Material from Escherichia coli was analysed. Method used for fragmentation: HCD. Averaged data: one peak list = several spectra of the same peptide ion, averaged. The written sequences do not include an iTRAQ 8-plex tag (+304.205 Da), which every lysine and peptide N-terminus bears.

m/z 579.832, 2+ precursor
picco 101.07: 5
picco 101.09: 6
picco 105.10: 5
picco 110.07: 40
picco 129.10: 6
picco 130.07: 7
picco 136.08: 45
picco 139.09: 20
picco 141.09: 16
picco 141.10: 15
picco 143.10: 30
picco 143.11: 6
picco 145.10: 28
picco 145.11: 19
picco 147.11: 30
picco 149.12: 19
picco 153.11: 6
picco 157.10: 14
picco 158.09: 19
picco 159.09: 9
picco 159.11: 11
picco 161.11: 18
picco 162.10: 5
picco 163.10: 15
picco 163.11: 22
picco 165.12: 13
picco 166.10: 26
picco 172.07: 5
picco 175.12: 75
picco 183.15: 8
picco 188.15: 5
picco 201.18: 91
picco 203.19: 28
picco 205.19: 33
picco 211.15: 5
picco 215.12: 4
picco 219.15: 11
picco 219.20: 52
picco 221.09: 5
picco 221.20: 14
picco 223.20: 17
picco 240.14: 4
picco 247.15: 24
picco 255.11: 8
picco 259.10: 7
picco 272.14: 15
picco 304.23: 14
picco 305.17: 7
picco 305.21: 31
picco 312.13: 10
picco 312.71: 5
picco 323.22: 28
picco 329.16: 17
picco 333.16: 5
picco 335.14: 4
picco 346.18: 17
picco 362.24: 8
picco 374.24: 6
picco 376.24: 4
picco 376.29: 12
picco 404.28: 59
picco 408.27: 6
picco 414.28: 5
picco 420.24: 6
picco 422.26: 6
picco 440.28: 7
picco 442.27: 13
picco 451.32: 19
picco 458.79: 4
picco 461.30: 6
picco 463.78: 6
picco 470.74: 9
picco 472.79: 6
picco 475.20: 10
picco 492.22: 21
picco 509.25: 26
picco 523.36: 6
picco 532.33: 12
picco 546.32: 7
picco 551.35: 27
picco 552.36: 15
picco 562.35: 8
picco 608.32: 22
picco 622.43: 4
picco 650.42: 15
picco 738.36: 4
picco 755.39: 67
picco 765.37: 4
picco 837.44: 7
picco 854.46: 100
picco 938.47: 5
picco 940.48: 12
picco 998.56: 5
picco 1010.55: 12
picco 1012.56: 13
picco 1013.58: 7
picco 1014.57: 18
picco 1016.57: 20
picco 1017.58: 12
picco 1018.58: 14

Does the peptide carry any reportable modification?
None to report.

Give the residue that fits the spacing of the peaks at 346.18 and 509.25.
The residue matching the gap of 163.07 is tyrosine (Y), residue mass 163.06.

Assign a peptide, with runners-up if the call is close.
VFVYGNR, 99%

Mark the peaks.
175.12	y_1
755.39	y_6
404.28	b_1
136.08	imm Y
305.21	cleaved tag
551.35	b_2
509.25	y_4
608.32	y_5
492.22	y_4-NH3
158.09	y_1-NH3
346.18	y_3
329.16	y_3-NH3
552.36	b_2 13C
272.14	y_2-NH3
650.42	b_3
376.29	a_1
523.36	a_2
335.14	int(YGN)
622.43	a_3
738.36	y_6-NH3

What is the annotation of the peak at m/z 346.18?
That's y_3 at m/z 346.18, in other words the last 3 residues (GNR), charge 1+.

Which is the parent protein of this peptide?
Formyltetrahydrofolate deformylase (purU, P37051), residues 270 to 276.